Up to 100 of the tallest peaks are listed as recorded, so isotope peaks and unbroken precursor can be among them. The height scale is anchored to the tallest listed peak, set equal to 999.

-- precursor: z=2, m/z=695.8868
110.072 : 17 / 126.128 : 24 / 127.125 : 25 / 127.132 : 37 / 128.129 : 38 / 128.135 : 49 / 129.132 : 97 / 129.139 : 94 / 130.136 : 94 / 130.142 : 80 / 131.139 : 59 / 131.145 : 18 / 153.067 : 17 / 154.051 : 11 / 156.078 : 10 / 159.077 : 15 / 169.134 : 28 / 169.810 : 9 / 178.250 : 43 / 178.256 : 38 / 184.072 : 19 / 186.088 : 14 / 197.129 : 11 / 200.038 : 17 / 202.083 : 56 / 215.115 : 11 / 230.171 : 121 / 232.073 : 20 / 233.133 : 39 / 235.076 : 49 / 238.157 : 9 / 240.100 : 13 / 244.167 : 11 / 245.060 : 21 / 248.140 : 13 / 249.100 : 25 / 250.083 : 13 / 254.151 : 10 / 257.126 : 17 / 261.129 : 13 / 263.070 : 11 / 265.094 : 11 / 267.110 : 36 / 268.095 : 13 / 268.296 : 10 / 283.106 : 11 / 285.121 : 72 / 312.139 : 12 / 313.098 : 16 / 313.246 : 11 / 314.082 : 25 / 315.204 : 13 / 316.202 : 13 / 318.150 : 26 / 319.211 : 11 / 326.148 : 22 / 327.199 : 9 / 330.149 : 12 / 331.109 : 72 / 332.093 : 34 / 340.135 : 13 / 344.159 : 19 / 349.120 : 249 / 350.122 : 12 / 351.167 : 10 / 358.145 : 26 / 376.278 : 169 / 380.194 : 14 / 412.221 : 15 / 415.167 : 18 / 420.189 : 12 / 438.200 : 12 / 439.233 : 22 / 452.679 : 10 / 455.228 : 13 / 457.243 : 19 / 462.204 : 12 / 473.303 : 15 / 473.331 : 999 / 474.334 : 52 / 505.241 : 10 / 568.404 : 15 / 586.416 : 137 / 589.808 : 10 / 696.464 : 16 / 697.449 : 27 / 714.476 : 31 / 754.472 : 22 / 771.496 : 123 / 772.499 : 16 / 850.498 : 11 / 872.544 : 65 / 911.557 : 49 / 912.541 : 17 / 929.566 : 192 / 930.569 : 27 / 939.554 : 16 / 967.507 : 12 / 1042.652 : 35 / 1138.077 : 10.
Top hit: NSM[Oxidation]IGTGQLPK[TMT6plex]
Match confidence: very strong, 99%
Elemental formula: C56[13C]4H104N15[15N]O19S | Monoisotopic mass: 1389.7489 Da | Explained intensity: 79% | Bond coverage: 9 of 10 | Stretches of unproven order: N1-S2
What each peak is: reporter ion at 126.128 | reporter ion at 127.125 | reporter ion at 127.132 | reporter ion at 128.129 | reporter ion at 128.135 | reporter ion at 129.132 | reporter ion at 129.139 | reporter ion at 130.136 | reporter ion at 130.142 | reporter ion at 131.139 | reporter ion at 131.145 | internal GT at 159.077 | b2-H2O at 184.072 | internal GQ at 186.088 | b2 at 202.083 | cleaved tag at 230.171 | internal M[Oxidation]I-CO at 233.133 | internal SM[Oxidation] at 235.076 | internal M[Oxidation]I at 261.129 | b3-CH4SO at 285.121 | internal M[Oxidation]IG at 318.150 | b3-H2O at 331.109 | b3-NH3 at 332.093 | internal GTGQ at 344.159 | b3 at 349.120 | b3 M+1 at 350.122 | y1 at 376.278 | b5-CH4SO at 455.228 | b4 at 462.204 | y2 at 473.331 | y2 M+1 at 474.334 | y3-H2O at 568.404 | y3 at 586.416 | y4-H2O at 696.464 | y4 at 714.476 | y5-NH3 at 754.472 | y5 at 771.496 | y5 M+1 at 772.499 | y6 at 872.544 | y7-H2O at 911.557 | y7-NH3 at 912.541 | y7 at 929.566 | y7 M+1 at 930.569 | y8 at 1042.652

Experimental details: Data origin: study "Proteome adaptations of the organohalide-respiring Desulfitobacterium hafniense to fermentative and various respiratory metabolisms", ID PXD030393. The sample was taken from Desulfitobacterium hafniense DCB-2. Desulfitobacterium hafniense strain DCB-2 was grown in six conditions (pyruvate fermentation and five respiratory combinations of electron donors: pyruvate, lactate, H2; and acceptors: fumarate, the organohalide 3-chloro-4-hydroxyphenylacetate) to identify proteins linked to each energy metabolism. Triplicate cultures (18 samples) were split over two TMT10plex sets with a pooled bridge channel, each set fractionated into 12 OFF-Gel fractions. Sample conditions: strain: DCB-2; material: cells; extract: OFF-Gel peptide fraction; fraction: 10. The proteins underwent trypsin digestion. Spectra from Orbitrap Fusion Lumos, fragmentation method HCD.